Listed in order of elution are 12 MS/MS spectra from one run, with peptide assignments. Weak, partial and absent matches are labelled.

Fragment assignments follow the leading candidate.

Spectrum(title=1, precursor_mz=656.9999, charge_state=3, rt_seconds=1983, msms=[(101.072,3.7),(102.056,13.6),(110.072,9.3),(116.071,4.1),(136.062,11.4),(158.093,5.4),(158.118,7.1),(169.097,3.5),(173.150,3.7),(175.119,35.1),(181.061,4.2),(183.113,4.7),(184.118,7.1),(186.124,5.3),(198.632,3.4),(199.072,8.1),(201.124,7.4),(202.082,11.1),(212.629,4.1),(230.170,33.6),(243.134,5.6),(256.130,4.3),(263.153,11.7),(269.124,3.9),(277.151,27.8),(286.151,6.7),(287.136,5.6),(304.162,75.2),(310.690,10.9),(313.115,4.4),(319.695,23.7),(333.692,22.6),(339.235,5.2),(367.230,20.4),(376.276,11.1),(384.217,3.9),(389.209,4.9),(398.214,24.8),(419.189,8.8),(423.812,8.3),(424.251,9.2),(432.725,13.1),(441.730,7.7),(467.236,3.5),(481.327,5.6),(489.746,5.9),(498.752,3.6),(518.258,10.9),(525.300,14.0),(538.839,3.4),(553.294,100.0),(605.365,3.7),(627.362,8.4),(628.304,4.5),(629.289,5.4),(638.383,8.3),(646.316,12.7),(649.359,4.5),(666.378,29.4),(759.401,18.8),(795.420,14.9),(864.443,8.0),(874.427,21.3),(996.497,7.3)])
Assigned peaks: {"y1": 175.119, "y2": 304.162, "y3": 419.189, "y4": 518.258, "y5": 646.316, "y6": 759.401, "y7": 874.427, "b1": 367.230, "b1^2": 184.118, "b2": 424.251, "b2^2": 212.629, "b3": 553.294, "b3^2": 277.151, "b4": 666.378, "b4^2": 333.692, "b5": 795.420, "b5^2": 398.214, "b6^2": 441.730, "b7": 996.497, "b7^2": 498.752, "y1-17": 158.093, "y2-18": 286.151, "y2-17": 287.136, "y5-18": 628.304, "y5-17": 629.289, "b5-18^2": 389.209, "b6-18": 864.443, "b6-18^2": 432.725, "b7-18^2": 489.746, "a1": 339.235, "a3": 525.300, "a4": 638.383, "SN internal": 202.082, "EI internal": 243.134, "immonium Q": 101.072, "immonium E": 102.056, "immonium H": 110.072, "tag ion": 230.170}
Sequence: (tmt)-HGEIESNVN(deam)LQVDER 0.99
Mass error: +1.4 ppm | Matched intensity: 78% | Bond coverage: 14 of 14 | Protein: Titin (Ttn, A2ASS6) | Species: Mus musculus

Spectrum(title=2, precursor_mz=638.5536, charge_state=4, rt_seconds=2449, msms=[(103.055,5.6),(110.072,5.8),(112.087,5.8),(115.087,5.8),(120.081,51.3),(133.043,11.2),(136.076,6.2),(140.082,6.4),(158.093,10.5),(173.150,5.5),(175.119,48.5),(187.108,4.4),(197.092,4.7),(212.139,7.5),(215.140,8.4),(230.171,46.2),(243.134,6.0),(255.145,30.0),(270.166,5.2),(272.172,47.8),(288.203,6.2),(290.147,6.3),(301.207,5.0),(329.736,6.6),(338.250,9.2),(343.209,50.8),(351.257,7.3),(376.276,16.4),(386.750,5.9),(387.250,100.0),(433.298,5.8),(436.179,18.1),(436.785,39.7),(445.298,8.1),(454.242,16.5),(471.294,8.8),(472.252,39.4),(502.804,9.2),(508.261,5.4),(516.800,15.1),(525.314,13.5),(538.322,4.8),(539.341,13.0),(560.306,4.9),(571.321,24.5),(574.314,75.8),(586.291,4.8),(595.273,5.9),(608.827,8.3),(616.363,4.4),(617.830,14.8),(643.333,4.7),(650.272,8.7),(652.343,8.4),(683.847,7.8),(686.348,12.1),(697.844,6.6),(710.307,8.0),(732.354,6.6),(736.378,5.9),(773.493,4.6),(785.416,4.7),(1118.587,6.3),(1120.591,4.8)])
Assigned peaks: no ion series assigned
Sequence: no reliable match

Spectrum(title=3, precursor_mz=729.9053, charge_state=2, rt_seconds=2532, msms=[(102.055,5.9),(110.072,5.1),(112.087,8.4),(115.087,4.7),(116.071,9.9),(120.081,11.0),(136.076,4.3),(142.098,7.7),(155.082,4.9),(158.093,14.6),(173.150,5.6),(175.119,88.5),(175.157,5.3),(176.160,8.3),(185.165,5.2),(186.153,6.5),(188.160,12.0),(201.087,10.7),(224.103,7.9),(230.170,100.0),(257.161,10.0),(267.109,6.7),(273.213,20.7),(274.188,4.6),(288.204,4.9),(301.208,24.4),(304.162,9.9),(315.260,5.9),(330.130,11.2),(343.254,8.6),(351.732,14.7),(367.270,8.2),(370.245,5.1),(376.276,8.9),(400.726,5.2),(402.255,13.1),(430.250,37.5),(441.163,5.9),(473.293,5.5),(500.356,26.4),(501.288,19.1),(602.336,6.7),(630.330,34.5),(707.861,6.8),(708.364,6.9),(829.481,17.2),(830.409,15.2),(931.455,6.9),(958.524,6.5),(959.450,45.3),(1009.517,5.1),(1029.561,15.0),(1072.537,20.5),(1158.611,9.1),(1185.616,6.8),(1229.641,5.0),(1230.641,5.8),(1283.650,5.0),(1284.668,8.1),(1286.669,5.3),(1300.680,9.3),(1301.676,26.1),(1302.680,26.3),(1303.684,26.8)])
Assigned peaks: {"y1": 175.119, "y2": 274.188, "y4": 500.356, "y7": 829.481, "y8": 958.524, "y9": 1029.561, "y10": 1158.611, "b1": 301.208, "b2": 430.250, "b3": 501.288, "b4": 630.330, "b6": 830.409, "b7": 959.450, "b8": 1072.537, "b9": 1185.616, "y1-17": 158.093, "y2-17": 257.161, "y3-17": 370.245, "a1": 273.213, "a2": 402.255, "a3": 473.293, "a4": 602.336, "a7": 931.455, "EA internal": 201.087, "EAE internal": 330.130, "immonium E": 102.055, "immonium R-17": 112.087, "tag ion": 230.170}
Sequence: (tmt)-AEAEE(me)GELLVR 0.85 / something else 0.15
Mass error: +2.2 ppm | Matched intensity: 65% | Bond coverage: 9 of 10 | Protein: Ryanodine receptor 1 (Ryr1, E9PZQ0) | Species: Mus musculus

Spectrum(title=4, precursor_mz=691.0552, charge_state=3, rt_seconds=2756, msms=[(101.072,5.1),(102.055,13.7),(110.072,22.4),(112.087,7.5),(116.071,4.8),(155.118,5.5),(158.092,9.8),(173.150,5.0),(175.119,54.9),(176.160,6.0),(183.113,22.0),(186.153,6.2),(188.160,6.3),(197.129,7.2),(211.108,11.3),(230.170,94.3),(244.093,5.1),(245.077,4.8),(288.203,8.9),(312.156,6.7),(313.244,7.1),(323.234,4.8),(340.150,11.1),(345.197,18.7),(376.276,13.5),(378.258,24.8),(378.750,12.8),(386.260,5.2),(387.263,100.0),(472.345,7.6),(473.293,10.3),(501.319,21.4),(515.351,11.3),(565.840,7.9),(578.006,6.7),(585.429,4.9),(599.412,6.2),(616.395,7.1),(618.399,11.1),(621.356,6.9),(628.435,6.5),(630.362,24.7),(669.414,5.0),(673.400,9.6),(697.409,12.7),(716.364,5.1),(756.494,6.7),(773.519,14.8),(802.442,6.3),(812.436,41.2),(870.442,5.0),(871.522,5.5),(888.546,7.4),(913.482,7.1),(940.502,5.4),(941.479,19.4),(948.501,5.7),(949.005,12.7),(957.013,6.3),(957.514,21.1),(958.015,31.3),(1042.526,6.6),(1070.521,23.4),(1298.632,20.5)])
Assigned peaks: {"y1": 175.119, "y2": 288.203, "y3^2": 323.234, "y5": 888.546, "y6^2": 501.319, "y7^2": 565.840, "b7": 941.479, "b8": 1070.521, "y1-17": 158.092, "y3-17": 628.435, "y5-17": 871.522, "b13-17^2": 940.502, "a7": 913.482, "a8": 1042.526, "immonium E": 102.055, "immonium R-17": 112.087, "tag ion": 230.170}
Sequence: (tmt)-ALEEAN(-nh3)TELENK(tmt)IR 0.35 / something else 0.65

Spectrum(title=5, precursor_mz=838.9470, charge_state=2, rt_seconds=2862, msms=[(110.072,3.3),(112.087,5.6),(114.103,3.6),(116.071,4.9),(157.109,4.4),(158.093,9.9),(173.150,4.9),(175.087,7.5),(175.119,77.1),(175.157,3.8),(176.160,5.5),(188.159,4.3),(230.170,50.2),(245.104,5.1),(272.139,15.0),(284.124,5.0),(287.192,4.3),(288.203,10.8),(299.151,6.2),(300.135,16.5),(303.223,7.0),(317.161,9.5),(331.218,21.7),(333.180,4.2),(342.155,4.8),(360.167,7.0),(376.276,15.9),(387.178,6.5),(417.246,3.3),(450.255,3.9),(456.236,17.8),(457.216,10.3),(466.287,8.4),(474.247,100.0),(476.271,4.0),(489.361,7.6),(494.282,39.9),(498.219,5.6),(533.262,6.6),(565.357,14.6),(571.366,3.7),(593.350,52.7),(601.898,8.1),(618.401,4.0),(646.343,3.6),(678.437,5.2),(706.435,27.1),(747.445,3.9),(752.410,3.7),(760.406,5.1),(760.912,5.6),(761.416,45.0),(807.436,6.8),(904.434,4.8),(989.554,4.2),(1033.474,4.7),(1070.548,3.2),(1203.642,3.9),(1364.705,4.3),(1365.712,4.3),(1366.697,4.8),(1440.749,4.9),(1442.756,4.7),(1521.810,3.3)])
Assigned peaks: {"y1": 175.119, "y3": 474.247, "b1": 331.218, "b2": 494.282, "b3": 593.350, "b4": 706.435, "b7": 989.554, "b9": 1203.642, "y1-18": 157.109, "y1-17": 158.093, "y2-17": 360.167, "y3-18": 456.236, "y3-17": 457.216, "b2-18": 476.271, "a1": 303.223, "a2": 466.287, "a3": 565.357, "a4": 678.437, "PW(ox)-28 internal": 272.139, "PAD internal": 284.124, "PW(ox) internal": 300.135, "PADVD internal": 498.219, "immonium R-17": 112.087, "tag ion": 230.170}
Sequence: (tmt)-TYVLPADVDPW(ox)R 0.70 / something else 0.30

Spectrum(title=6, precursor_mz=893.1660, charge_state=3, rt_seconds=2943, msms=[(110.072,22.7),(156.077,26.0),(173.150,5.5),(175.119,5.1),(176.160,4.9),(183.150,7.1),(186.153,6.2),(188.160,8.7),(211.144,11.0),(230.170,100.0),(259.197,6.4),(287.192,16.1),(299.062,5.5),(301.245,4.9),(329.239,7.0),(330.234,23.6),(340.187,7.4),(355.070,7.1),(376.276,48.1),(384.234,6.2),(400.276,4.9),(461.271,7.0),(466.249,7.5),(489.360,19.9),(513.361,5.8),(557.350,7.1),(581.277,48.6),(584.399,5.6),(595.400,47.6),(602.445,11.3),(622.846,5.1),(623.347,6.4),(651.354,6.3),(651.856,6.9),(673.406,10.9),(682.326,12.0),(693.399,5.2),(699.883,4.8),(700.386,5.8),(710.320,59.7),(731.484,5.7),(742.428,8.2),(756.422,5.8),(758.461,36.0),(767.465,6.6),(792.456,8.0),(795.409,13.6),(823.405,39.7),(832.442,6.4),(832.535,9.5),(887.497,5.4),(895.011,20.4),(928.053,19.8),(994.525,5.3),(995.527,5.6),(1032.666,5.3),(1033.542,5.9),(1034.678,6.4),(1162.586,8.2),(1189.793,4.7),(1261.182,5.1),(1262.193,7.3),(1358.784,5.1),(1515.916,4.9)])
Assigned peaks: no ion series assigned
Sequence: unassigned

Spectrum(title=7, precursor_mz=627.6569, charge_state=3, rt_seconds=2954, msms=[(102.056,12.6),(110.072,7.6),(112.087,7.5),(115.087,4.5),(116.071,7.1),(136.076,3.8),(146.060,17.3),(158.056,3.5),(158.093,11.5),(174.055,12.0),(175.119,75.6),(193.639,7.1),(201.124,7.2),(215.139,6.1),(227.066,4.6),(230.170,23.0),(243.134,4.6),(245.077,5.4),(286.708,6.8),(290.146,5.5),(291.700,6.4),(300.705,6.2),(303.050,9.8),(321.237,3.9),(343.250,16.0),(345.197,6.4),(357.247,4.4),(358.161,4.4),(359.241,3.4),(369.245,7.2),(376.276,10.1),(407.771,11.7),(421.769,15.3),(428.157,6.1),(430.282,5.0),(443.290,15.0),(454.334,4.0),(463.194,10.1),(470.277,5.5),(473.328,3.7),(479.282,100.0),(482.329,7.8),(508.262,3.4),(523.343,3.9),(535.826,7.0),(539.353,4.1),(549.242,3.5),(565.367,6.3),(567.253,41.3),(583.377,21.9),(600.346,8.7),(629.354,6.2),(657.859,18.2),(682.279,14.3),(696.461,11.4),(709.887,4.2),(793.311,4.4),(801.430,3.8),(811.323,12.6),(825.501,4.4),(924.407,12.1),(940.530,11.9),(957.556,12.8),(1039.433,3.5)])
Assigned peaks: {"y1": 175.119, "y2": 290.146, "y4": 567.253, "y5": 682.279, "y6": 811.323, "y7": 924.407, "y8": 1039.433, "b1^2": 193.639, "b3^2": 300.705, "b4^2": 357.247, "b5^2": 421.769, "b6": 957.556, "b6^2": 479.282, "b7^2": 535.826, "b8^2": 600.346, "b9^2": 657.859, "y1-17": 158.093, "y3-17": 463.194, "y4-18": 549.242, "y6-18": 793.311, "b2-17": 482.329, "b3-17": 583.377, "b3-18^2": 291.700, "b4-17": 696.461, "b5-17": 825.501, "b6-17": 940.530, "b6-18^2": 470.277, "LT internal": 215.139, "ED-18 internal": 227.066, "LE internal": 243.134, "ED internal": 245.077, "LED internal": 358.161, "immonium E": 102.056, "immonium R-17": 112.087, "tag ion": 230.170}
Sequence: (tmt)-RLTLEDLEDSW(kyn)DR 0.90
Mass error: +0.5 ppm | Matched intensity: 72% | Bond coverage: 10 of 12 | Protein: Pre-mRNA-processing-splicing factor 8 (Prpf8, Q99PV0) | Species: Mus musculus

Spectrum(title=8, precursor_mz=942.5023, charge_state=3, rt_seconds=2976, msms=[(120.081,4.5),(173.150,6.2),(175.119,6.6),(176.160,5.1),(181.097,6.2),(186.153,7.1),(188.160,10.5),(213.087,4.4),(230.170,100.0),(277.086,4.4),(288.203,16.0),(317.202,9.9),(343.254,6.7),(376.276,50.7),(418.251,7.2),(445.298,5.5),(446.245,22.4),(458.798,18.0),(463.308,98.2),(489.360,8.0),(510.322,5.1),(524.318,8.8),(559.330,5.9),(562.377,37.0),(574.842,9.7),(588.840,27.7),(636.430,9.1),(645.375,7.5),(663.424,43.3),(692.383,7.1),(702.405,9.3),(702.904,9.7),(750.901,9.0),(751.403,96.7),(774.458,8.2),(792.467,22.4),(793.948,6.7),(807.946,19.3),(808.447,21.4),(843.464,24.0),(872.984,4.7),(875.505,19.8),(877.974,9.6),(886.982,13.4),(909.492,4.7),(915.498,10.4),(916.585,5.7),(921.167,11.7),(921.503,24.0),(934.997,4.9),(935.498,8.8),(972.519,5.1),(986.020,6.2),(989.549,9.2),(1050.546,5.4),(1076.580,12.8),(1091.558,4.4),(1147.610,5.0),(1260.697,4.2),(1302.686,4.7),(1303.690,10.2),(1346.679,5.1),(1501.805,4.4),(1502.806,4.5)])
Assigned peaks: {"y1": 376.276, "y2": 463.308, "y3": 562.377, "y4": 663.424, "y5": 792.467, "b1": 317.202, "b2": 446.245, "b3": 559.330, "b4": 916.585, "b4^2": 458.798, "b5^2": 524.318, "b6^2": 588.840, "b7^2": 645.375, "b9": 1501.805, "b9^2": 751.403, "b10^2": 807.946, "b11^2": 843.464, "b12^2": 886.982, "y2-18": 445.298, "y5-18": 774.458, "y6-64": 875.505, "y7-64": 989.549, "y8-64": 1076.580, "y9-64": 1147.610, "y10-64": 1260.697, "b12-18^2": 877.974, "b13-18^2": 934.997, "a2": 418.251, "prec-64^3": 921.167, "M(ox)E internal": 277.086, "tag ion": 230.170, "b10^2 13C": 808.447, "prec-64^3 13C": 921.503, "b13-18^2 13C": 935.498, "b9 13C": 1502.806}
Sequence: (tmt)-SELK(tmt)MEIDD(-h2o)LASNM(ox)ETVSK(tmt) 0.70 / (tmt)-SELK(tmt)MEID(-h2o)DLASNM(ox)ETVSK(tmt) 0.20
Too few site-determining ions to place the modification firmly.
Protein: Myosin-4 (Myh4, Q5SX39) | Species: Mus musculus

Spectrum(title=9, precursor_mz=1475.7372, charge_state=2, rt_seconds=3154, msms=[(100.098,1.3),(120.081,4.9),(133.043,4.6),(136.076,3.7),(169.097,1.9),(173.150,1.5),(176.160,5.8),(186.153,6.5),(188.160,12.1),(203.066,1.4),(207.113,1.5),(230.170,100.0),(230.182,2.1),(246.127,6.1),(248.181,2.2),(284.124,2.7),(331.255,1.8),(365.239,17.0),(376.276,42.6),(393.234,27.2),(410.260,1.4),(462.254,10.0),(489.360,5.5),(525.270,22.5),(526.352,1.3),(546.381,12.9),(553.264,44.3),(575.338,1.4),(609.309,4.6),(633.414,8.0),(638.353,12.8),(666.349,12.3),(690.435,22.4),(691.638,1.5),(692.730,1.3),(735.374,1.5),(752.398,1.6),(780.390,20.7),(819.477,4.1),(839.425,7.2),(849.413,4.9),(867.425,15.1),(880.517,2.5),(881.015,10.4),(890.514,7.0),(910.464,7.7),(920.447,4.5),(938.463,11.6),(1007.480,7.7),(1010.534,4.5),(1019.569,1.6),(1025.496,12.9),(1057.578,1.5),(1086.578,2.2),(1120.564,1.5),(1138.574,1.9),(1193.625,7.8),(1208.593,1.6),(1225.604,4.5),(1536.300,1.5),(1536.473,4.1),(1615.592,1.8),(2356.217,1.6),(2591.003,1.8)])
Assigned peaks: {"y1": 376.276, "y2": 489.360, "y3": 546.381, "y4": 633.414, "y5": 690.435, "y6": 819.477, "y7": 890.514, "y10": 1193.625, "b1": 393.234, "b2": 553.264, "b3": 666.349, "b4": 780.390, "b5": 867.425, "b6": 938.463, "b7": 1025.496, "b8": 1138.574, "b9": 1225.604, "b5-18": 849.413, "b6-18": 920.447, "b7-18": 1007.480, "b8-18": 1120.564, "b9-17": 1208.593, "a1": 365.239, "a2": 525.270, "a3": 638.353, "a4": 752.398, "a5": 839.425, "a6": 910.464, "PA internal": 169.097, "DS internal": 203.066, "PAD internal": 284.124, "immonium F": 120.081, "immonium C(cam)": 133.043, "immonium Y": 136.076, "tag ion": 230.170}
Sequence: (tmt)-YC(cam)INSASLSFTPADSSEAEGSGIK(tmt) isolated at M+1 0.99
Matched intensity: 83% | Bond coverage: 17 of 23 | Protein: Methionine-R-sulfoxide reductase B3, mitochondrial (Msrb3, Q8BU85) | Species: Mus musculus

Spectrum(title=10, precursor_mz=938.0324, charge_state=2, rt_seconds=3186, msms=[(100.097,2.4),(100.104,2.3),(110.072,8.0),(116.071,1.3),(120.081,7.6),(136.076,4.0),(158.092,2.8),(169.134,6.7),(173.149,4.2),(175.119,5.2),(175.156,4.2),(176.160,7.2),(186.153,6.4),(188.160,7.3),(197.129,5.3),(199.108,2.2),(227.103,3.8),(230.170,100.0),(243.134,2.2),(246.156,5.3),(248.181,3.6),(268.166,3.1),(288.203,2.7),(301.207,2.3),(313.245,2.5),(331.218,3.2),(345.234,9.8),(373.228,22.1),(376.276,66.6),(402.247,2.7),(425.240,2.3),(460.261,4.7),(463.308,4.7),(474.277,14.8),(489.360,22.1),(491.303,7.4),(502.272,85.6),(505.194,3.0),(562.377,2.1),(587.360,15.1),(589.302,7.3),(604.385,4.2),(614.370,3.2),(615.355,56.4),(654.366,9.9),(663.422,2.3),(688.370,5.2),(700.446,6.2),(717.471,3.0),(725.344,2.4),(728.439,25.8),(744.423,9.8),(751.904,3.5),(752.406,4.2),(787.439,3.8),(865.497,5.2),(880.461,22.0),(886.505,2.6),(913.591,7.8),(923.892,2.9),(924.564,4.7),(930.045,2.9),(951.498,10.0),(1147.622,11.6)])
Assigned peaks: {"y1": 376.276, "y2": 491.303, "y3": 654.366, "y5": 880.461, "y6": 951.498, "y8": 1147.622, "b1": 373.228, "b2": 502.272, "b3": 615.355, "b4": 728.439, "b6": 924.564, "a1": 345.234, "a2": 474.277, "a3": 587.360, "a4": 700.446, "PV-28 internal": 169.134, "PV internal": 197.129, "PE-28 internal": 199.108, "PE internal": 227.103, "EI internal": 243.134, "PVA internal": 268.166, "PEYD internal": 505.194, "immonium Y": 136.076, "tag ion": 230.170}
Sequence: (tmt)-E(me)EIIPVAPEYDK(tmt) 0.90
Mass error: +3.2 ppm | Matched intensity: 73% | Bond coverage: 9 of 11 | Protein: Medium-chain specific acyl-CoA dehydrogenase, mitochondrial (Acadm, P45952) | Species: Mus musculus

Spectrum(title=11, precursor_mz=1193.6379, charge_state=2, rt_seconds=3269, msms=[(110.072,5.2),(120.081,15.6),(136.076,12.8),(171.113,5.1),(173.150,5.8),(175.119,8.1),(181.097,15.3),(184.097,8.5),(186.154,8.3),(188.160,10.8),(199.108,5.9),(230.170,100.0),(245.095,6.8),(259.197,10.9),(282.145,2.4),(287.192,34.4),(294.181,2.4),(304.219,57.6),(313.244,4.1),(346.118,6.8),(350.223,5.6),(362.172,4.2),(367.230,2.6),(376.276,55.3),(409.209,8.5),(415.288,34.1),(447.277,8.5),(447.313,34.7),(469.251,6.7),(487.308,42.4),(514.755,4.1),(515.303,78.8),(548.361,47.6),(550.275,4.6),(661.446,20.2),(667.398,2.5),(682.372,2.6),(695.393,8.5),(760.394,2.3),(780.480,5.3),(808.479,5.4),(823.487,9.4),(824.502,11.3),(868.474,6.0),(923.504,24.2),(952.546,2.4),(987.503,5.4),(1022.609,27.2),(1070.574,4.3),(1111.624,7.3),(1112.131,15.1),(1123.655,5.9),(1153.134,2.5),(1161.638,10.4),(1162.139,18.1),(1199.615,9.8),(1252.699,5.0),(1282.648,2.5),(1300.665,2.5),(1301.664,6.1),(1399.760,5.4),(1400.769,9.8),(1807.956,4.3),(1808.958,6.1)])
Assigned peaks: {"y1": 376.276, "y2": 447.313, "y3": 548.361, "y4": 661.446, "y5": 824.502, "y7": 1022.609, "y8": 1123.655, "y9": 1252.699, "y10": 1399.760, "b1": 287.192, "b2": 515.303, "b6": 987.503, "b4-64": 695.393, "b5-64": 808.479, "b6-64": 923.504, "b7-64": 1070.574, "b8-64": 1199.615, "b9-64": 1300.665, "a1": 259.197, "a2": 487.308, "prec-64^2": 1161.638, "TP-28 internal": 171.113, "TP-18 internal": 181.097, "TP internal": 199.108, "PM(ox) internal": 245.095, "PTY internal": 362.172, "immonium F": 120.081, "immonium Y": 136.076, "tag ion": 230.170, "prec-64^2 13C": 1162.139}
Sequence: (tmt)-GK(succ)PM(ox)LDFETPTYITAK(tmt) 0.55 / something else 0.45

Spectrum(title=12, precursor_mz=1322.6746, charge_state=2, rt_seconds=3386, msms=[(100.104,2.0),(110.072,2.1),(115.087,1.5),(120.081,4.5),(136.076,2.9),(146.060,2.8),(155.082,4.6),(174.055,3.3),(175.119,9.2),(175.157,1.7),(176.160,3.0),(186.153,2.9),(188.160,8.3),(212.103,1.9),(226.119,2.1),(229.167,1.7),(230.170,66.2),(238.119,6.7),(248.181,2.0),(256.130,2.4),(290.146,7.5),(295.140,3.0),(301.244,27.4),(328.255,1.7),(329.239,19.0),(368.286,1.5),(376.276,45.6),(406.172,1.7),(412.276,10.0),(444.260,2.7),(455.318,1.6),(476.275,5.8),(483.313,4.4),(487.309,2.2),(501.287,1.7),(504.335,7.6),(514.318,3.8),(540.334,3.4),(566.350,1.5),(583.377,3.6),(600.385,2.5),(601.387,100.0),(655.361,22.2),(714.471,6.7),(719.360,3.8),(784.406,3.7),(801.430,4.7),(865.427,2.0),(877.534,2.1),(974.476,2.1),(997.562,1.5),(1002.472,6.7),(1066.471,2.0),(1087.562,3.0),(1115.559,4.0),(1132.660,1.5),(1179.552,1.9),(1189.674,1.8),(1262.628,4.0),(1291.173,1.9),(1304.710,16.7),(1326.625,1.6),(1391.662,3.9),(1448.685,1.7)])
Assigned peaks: {"y1": 376.276, "y2": 504.335, "y3": 601.387, "y4": 714.471, "y5": 877.534, "y8": 1132.660, "y9": 1189.674, "b1": 329.239, "b2": 476.275, "b5": 719.360, "b7": 1066.471, "b8": 1179.552, "b9": 1326.625, "y2-17": 487.309, "y3-18": 583.377, "b2-64": 412.276, "b3-64": 483.313, "b4-64": 540.334, "b5-64": 655.361, "b6-64": 784.406, "b7-64": 1002.472, "b8-64": 1115.559, "b9-64": 1262.628, "b10-64": 1391.662, "b11-64": 1448.685, "a1": 301.244, "GP internal": 155.082, "GPG internal": 212.103, "PQ internal": 226.119, "PGT-18 internal": 238.119, "PGT internal": 256.130, "immonium F": 120.081, "immonium Y": 136.076, "tag ion": 230.170}
Sequence: (tmt)-VM(ox)AGDEW(diox)LFEGPGTYIPQK(tmt) 0.85 / something else 0.15
Mass error: +1.9 ppm | Matched intensity: 79% | Bond coverage: 13 of 18 | Protein: Major vault protein (Mvp, Q9EQK5) | Species: Mus musculus

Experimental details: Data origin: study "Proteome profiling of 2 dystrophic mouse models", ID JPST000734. Sample species: Mus musculus. Sample conditions: strain: C57BL/6 background; material: tibialis anterior muscle; health: mixed: healthy and Duchenne muscular dystrophy models; time: 16 weeks of age; multiplexed genotypes: wild type, mdx, mdx52 (3 mice each); fraction: IEF fraction 29. Peptides were generated by digestion with trypsin. The mass spectrometer used was Q Exactive, with HCD as the fragmentation method.